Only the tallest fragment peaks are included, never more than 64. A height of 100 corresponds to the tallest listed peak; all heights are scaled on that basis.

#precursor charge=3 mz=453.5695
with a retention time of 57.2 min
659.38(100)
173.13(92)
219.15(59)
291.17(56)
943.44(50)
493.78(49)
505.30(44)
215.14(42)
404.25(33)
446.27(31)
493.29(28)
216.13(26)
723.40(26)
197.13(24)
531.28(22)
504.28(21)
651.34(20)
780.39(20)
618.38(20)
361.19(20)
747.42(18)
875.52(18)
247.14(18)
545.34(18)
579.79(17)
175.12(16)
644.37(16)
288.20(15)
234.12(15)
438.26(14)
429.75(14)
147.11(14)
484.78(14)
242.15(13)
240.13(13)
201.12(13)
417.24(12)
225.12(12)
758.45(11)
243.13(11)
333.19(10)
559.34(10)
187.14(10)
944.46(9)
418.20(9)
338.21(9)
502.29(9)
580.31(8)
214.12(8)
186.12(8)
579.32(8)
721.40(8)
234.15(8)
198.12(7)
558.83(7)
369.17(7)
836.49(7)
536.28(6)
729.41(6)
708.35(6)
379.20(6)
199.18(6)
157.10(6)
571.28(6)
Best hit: SLSKYEFSEIR [0.99]
PTMs: none
Mass error: -0.8 ppm
Explained intensity: 26%
Measured neutral mass: 1357.687 Da
Residues the ladder does not order: S1-L2
Labelled peaks:
173.13,a2
175.12,y1
201.12,b2
288.20,y2
361.19,int. SKY-H2O
379.20,int. SKY
417.24,y3
504.28,y4
536.28,y8++
571.28,y9-NH3++
579.32,b5
579.79,y9++
651.34,y5
708.35,b6
780.39,y6
943.44,y7
Apparently also in the isolation window: ELIQKELTIGSK, charge 3, m/z 453.60; its peaks: y1 147.11, b2 243.13, y3 291.17, y4 404.25, y5 505.30, y6 618.38, y7 747.42, y8 875.52

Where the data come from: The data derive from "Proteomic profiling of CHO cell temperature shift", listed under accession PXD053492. The biological source of the sample is Cricetulus griseus. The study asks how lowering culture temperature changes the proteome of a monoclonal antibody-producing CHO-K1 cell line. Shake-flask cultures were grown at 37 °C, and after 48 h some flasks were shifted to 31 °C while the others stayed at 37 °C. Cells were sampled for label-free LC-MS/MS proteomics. Sample conditions: strain: CHO-K1 (monoclonal antibody producing); material: cells; medium: SFM-II; treatment: 37 °C (no shift). The sample was digested using trypsin. MS2 spectra: HCD, acquired on Orbitrap Eclipse.